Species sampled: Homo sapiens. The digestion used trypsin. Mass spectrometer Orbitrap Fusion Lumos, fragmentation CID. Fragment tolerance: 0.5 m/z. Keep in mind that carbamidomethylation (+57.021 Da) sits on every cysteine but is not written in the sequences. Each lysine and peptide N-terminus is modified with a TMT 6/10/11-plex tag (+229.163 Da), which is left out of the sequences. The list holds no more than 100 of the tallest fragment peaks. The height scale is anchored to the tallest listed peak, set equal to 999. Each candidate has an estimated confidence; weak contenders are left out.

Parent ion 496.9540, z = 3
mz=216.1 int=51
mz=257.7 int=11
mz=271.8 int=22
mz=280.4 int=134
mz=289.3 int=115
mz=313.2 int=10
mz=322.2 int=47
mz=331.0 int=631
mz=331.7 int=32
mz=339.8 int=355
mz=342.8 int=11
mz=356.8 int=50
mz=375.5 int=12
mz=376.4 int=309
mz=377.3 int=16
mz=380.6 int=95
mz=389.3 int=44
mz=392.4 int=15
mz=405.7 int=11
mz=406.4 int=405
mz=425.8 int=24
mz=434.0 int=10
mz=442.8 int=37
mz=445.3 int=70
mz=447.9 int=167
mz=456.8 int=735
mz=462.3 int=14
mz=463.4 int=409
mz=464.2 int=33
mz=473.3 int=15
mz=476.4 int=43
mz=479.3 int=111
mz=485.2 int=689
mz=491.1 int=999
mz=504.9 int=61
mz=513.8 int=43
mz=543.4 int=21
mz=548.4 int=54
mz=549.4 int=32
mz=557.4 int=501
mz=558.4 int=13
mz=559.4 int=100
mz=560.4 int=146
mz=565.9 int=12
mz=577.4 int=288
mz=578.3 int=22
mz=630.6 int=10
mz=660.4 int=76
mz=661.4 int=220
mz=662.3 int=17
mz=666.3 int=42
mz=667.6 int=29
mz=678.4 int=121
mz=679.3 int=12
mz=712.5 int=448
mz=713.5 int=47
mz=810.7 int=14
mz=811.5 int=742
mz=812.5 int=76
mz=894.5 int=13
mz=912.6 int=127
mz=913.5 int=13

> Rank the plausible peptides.
VYGYVTNSK
Match probability: 99%

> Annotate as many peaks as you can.
p-H2O+++ = 491.1 | b5 = 811.5 | b6++ = 456.8 | b8++ = 557.4 | b4 = 712.5 | y2 = 463.4 | b5++ = 406.4 | y4++ = 339.8 | y1 = 376.4 | y3 = 577.4 | y4-NH3 = 661.4 | b6-H2O++ = 447.9 | y3-NH3 = 560.4 | b6 = 912.6 | y4 = 678.4 | y3++ = 289.3 | y3-H2O = 559.4 | y4-H2O = 660.4 | b5 M+1 = 812.5 | y2-H2O = 445.3 | b7-H2O++ = 504.9 | b8-H2O++ = 548.4 | b4++ = 356.8 | b4 M+1 = 713.5 | y5++ = 389.3 | b7++ = 513.8 | y2 M+1 = 464.2 | y3 M+1 = 578.3 | y4-NH3 M+1 = 662.3 | y1 M+1 = 377.3 | b6 M+1 = 913.5 | y4 M+1 = 679.3

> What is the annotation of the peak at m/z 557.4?
Peak m/z 557.4 -> b8++: the first 8 residues (VYGYVTNS), charge 2+.

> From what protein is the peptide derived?
Trafficking protein particle complex subunit 2-like protein (TRAPPC2L, Q9UL33), residues 69 to 77.